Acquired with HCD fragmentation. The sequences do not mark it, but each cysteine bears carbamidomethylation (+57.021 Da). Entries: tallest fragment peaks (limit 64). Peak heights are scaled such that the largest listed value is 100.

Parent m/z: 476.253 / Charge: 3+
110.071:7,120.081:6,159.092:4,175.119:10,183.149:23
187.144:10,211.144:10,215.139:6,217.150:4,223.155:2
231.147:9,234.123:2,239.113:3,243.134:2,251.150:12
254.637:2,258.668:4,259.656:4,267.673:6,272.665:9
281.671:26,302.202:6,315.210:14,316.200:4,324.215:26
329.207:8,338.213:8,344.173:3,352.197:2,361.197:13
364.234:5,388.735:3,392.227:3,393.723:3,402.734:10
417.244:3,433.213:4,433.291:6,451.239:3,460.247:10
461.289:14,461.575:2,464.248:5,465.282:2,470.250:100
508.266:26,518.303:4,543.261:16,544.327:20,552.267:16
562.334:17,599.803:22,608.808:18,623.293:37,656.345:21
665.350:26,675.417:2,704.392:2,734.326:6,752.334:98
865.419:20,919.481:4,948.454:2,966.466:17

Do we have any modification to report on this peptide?
No.

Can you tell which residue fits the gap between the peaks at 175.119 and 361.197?
gap=186.078; residue=tryptophan (W); residue mass=186.079

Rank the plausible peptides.
PLLHTIEDFWR, 99%

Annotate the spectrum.
y1 = 175.12, y2 = 361.20, y3 = 508.27, y3^2 = 254.64, y4 = 623.29, y5 = 752.33, y6 = 865.42, y6^2 = 433.21, y7 = 966.47, y8^2 = 552.27, y9^2 = 608.81, y10^2 = 665.35, b2 = 211.14, b4 = 461.29, b4^2 = 231.15, b5 = 562.33, b5^2 = 281.67, b6 = 675.42, b6^2 = 338.21, b7^2 = 402.73, b8 = 919.48, b8^2 = 460.25, y2-NH3 = 344.17, y5-H2O = 734.33, y7-H2O = 948.45, y8-H2O^2 = 543.26, y9-H2O^2 = 599.80, y10-H2O^2 = 656.35, b5-H2O = 544.33, b5-H2O^2 = 272.67, b6-H2O^2 = 329.21, b8-H2O^2 = 451.24, a2 = 183.15, a4 = 433.29, precursor-H2O^3 = 470.25, int TI-CO = 187.14, int TI = 215.14, int LH-CO = 223.16, int HT = 239.11, int IE = 243.13, int LH = 251.15, int LHT = 352.20, int LLH = 364.23, int LLHT = 465.28, imm. H = 110.07, imm. F = 120.08, imm. W = 159.09

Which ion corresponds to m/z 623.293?
m/z 623.293 represents y4, namely the last 4 residues (DFWR), charge 1+.

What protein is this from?
Receptor-type tyrosine-protein phosphatase alpha (PTPRA, P18433), residues 609 to 619.

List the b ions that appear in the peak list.
b2, b4, b5, b6, b7 and b8.